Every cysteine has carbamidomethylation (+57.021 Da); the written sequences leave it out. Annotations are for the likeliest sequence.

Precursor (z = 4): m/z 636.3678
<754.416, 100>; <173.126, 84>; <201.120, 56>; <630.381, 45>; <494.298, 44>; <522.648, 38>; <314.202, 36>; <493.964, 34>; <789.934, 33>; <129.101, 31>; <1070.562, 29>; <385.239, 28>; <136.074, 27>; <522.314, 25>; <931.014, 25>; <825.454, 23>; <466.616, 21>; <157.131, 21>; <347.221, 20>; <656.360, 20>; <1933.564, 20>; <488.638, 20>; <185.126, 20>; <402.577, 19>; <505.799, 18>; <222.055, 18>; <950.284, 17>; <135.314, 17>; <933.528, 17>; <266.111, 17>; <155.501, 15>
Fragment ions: 347.221 -> y3 +LSK, 1070.562 -> y9, 656.360 -> y11++ +LQ, 754.416 -> y13++ +PV, 789.934 -> y14++ +A, 825.454 -> y15++ +A, 201.120 -> b2 +SL, 314.202 -> b3 +L, 385.239 -> b4 +A, 129.101 -> y1-H2O, 173.126 -> a2, 157.131 -> internal LA-CO, 185.126 -> internal LA
Assignment: SLLALQGPLAAPVLQHLTKEDLSK (good)
Chemical formula: C115H196N30O34; Calculated monoisotopic mass: 2541.4530 Da; Cleavages seen: 9 of 23; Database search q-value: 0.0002; Order taken from the database: S1-L2, L5-L9, P12-V13, L14-Q15, H16-D21, L22-K24

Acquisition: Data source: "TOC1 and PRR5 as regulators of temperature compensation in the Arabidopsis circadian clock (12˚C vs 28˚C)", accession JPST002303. Organism: Arabidopsis thaliana. The digestion used trypsin. Spectra were recorded on Orbitrap Exploris 480 using HCD fragmentation.